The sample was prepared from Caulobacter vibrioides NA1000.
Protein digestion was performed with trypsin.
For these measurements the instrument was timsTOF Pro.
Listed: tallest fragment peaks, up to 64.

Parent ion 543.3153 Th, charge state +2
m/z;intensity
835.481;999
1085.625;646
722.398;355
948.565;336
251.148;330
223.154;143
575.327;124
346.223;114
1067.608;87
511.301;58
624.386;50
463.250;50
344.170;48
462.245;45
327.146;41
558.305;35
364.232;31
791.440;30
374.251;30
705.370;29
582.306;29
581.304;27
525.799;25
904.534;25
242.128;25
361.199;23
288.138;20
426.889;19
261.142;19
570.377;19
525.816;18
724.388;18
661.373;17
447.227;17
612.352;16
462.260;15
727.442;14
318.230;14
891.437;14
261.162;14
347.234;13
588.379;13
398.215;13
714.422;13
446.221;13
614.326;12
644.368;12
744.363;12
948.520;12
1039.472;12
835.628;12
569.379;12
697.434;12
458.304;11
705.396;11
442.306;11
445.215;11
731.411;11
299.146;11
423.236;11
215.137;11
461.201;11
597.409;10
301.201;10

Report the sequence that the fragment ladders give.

A neutral mass of 1084.616 Da follows from the precursor at m/z 543.3153 with charge 2+.

y ions read from the C-terminal end; the starting point is water plus a proton (19.018):
y2 361.199: +342.181 = a gap consistent with R + W
y3 462.245: +101.046 = T
y4 575.327: +113.082 = L/I
y5 722.398: +147.071 = F
y6 835.481: +113.083 = L/I
y7 948.565: +113.084 = L/I
How far from the last y ion to MH+? 137.06 = H

The b-ion series, read from the N-terminus, with a start of 1.007 (one proton):
b2 251.148: +250.141 = a gap consistent with H + L/I
b3 364.232: +113.084 = L/I
b4 511.301: +147.069 = F
b5 624.386: +113.085 = L/I
How far from the last b ion to MH+ minus water? 443.23 = a gap, left open

These singly charged ions give only part of the sequence: HLLFLT[gap 342.181]. I and L are not distinguished.

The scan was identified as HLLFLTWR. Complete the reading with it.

WR accounts for the 342.181 gap (calc. 342.180).
Total: 1084.618 Da calculated, 1084.616 Da from the precursor.

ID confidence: 99%
Fragment matches: 215.137 = LT internal, 223.154 = a2, 251.148 = b2, 261.162 = LF internal, 344.170 = y2-NH3, 346.223 = b3-H2O, 361.199 = y2, 364.232 = b3, 445.215 = y3-NH3, 462.245 = y3, 511.301 = b4, 558.305 = y4-NH3, 575.327 = y4, 624.386 = b5, 705.370 = y5-NH3, 722.398 = y5, 835.481 = y6, 948.565 = y7, 1085.625 = parent